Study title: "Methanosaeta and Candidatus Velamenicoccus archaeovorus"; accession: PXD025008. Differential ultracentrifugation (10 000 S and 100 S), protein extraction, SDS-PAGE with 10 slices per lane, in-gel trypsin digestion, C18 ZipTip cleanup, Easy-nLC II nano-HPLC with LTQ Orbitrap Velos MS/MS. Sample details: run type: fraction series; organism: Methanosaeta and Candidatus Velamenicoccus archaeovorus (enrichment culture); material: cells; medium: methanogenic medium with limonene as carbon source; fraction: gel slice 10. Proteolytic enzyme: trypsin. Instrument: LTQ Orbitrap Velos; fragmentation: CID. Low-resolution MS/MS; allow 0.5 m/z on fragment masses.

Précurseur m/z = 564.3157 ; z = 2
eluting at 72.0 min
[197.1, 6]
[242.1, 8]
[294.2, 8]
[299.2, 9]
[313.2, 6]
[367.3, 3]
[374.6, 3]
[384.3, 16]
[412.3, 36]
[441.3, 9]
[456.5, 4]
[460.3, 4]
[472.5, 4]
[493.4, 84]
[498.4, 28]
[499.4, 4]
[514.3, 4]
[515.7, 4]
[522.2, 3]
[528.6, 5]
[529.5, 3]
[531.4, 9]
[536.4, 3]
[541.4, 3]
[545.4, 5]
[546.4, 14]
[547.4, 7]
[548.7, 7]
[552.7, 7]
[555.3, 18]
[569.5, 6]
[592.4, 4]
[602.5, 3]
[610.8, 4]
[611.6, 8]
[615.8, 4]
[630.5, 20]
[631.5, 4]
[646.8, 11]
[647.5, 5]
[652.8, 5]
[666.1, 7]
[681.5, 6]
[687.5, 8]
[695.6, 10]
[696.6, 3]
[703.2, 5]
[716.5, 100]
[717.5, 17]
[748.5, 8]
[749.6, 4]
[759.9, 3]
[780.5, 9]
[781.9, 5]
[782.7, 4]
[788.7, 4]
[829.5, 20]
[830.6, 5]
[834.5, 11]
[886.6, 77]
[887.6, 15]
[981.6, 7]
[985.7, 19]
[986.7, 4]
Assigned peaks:
- y2, 294.2
- y3, 441.3
- y4, 498.4
- y5, 569.5
- y6, 716.5
- y7, 829.5
- y8, 886.6
- y9, 985.7
- y9++, 493.4
- b3, 242.1
- b4, 299.2
- b5, 412.3
- b7, 630.5
- b8, 687.5
- b9, 834.5
- b10, 981.6
- b6-H2O, 541.4
- a6, 531.4
- a7, 602.5
- precursor-H2O++, 555.3
- y4 iso1, 499.4
- b7 iso1, 631.5
- y6 iso1, 717.5
- y7 iso1, 830.6
- y8 iso1, 887.6
- y9 iso1, 986.7
Leading candidate: AAVGIFAGFFK (0.99)
Modified residues: none
Calculated monoisotopic mass: 1126.6175 Da
Precursor error: -0.6 ppm
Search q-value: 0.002
Measured neutral mass: 1126.617 Da
Peptide ends: one end was not made by the enzyme
Residues the ladder does not order: none